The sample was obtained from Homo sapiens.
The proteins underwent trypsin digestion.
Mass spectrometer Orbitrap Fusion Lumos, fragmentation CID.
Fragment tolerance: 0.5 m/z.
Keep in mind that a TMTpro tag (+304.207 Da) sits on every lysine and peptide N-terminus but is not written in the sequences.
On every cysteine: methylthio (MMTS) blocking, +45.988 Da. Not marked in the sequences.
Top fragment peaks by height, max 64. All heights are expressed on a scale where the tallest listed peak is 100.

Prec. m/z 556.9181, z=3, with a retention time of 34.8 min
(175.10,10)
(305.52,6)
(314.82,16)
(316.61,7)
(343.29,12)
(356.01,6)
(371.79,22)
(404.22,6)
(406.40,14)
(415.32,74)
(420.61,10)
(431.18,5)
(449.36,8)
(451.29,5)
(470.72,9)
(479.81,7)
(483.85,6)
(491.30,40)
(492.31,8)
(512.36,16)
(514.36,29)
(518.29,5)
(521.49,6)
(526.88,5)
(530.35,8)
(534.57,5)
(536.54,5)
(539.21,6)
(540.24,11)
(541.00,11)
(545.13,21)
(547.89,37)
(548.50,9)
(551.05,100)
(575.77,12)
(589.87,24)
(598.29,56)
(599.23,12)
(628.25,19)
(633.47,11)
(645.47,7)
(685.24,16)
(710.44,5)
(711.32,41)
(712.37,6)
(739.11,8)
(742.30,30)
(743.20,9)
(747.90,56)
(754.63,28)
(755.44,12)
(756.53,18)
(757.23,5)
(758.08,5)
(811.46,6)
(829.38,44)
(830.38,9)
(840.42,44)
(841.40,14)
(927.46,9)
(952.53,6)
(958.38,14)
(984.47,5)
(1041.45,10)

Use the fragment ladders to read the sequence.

The precursor m/z of 556.9181 at charge 3+ translates to a neutral mass of 1667.732 Da.

Take water plus a proton (19.018) as the start and read the y series from the C-terminus:
y1 175.10: +156.08 = R
y3 404.22: +229.12 = maybe D + N, or Q + T; order not shown
y4 491.30: +87.08 = S
y5 628.25: +136.95 = H
y6 685.24: +56.99 = G
y7 742.30: +57.06 = G
y8 829.38: +87.08 = S
y9 958.38: +129.00 = E
MH+ exceeds the last y ion by 710.36, corresponding to a gap of unknown composition

b series | from N-terminus | start H+ (1.007):
b2 449.36: +448.35 = maybe G + S, after taking off the terminal +304.21; order not shown
b3 598.29: +148.93 = C(+45.99)
b4 711.32: +113.03 = L/I
b5 840.42: +129.10 = E
b6 927.46: +87.04 = S
b7 984.47: +57.01 = G
b8 1041.45: +56.98 = G

So far the sequence reads (448.35 Da)CLESGGHS(229.12 Da)R, with masses in place of the unread parts. I and L are not distinguished.

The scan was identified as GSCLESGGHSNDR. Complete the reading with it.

448.35: (tmtpro)-GS, 448.261 by calculation
229.12: ND, 229.070 by calculation
Calculated mass 1667.732 Da; observed 1667.732 Da.

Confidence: 99%
Fragment matches:
m/z 551.05: p-H2O³⁺
m/z 415.32: y8²⁺
m/z 598.29: b3
m/z 747.90: b12²⁺
m/z 840.42: b5
m/z 829.38: y8
m/z 711.32: b4
m/z 491.30: y4
m/z 742.30: y7
m/z 589.87: b9²⁺
m/z 371.79: y7²⁺
m/z 628.25: y5
m/z 685.24: y6
m/z 314.82: y5²⁺
m/z 512.36: b8-H2O²⁺
m/z 841.40: b5 13C
m/z 958.38: y9
m/z 343.29: y6²⁺
m/z 599.23: b3 13C
m/z 633.47: b10²⁺
m/z 1041.45: b8
m/z 175.10: y1
m/z 743.20: y7 13C
m/z 830.38: y8 13C
m/z 927.46: b6
m/z 470.72: y9-H2O²⁺
m/z 492.31: y4 13C
m/z 449.36: b2
m/z 479.81: y9²⁺
m/z 712.37: b4 13C
m/z 483.85: b7-H2O²⁺
m/z 404.22: y3
m/z 984.47: b7